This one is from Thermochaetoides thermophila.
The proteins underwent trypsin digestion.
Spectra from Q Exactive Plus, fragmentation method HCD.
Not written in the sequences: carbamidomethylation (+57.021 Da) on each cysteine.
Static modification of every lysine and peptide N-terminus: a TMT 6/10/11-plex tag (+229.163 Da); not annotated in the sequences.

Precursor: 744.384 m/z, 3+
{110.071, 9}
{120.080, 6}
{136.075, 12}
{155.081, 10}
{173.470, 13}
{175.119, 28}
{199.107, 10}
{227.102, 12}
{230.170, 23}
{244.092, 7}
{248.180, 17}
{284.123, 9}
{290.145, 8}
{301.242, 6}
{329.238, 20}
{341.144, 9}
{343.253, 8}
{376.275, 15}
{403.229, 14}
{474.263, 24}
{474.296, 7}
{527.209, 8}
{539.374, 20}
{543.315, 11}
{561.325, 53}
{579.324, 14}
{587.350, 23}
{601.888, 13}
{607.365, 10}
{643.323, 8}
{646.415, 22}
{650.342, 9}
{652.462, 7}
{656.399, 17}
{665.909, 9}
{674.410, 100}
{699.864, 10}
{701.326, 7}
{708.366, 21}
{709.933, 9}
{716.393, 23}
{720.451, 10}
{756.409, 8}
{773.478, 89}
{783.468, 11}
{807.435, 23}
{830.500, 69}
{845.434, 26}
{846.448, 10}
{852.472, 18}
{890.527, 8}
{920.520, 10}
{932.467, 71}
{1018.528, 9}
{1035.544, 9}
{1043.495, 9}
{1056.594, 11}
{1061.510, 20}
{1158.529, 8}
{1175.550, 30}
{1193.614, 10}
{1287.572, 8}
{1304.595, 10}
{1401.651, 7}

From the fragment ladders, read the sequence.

With m/z 744.384 and charge 3+, the precursor has a neutral mass of 2230.130 Da.

y series (read from the C-terminus; start 19.018, water plus a proton):
y1 175.119: +156.101 = R
y2 290.145: +115.026 = D
y3 403.229: +113.084 = L/I
y4 474.263: +71.034 = A
y5 587.350: +113.087 = L/I
y6 716.393: +129.043 = E
y7 845.434: +129.041 = E
y8 932.467: +87.033 = S
y9 1061.510: +129.043 = E
y10 1175.550: +114.040 = N
y11 1304.595: +129.045 = E
y12 1401.651: +97.056 = P
Subtract the last y ion from the whole peptide (MH+): 829.49 = an unresolved gap

The b ladder begins at 1.007 (a proton) and is read from the N-terminus:
b1 343.253: +342.246 = L/I with the terminal +229.16
b2 474.296: +131.043 = M
b3 561.325: +87.029 = S
b4 674.410: +113.085 = L/I
b5 773.478: +99.068 = V
b6 830.500: +57.022 = G
b8 1056.594: +226.094 = a gap (could be E + P, in either order)

matched_peptide = IMSIVGPENESEELALDR; calculated_mass = 2230.135 Da. The masses do not tell L from I, so that choice is not read from the ladders.

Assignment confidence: very strong, 99%
Matched peaks:
175.119: y1
290.145: y2
403.229: y3
474.263: y4
587.350: y5
716.393: y6
845.434: y7
932.467: y8
1061.510: y9
1175.550: y10
1304.595: y11
1401.651: y12
701.326: y12²⁺
343.253: b1
474.296: b2
561.325: b3
674.410: b4
773.478: b5
830.500: b6
1056.594: b8
1043.495: y9-H2O
1158.529: y10-NH3
1287.572: y11-NH3
543.315: b3-H2O
656.399: b4-H2O
646.415: a4
155.081: int. GP
199.107: int. PE-CO
227.102: int. PE
244.092: int. EN
284.123: int. GPE
341.144: int. PEN
230.170: tag ion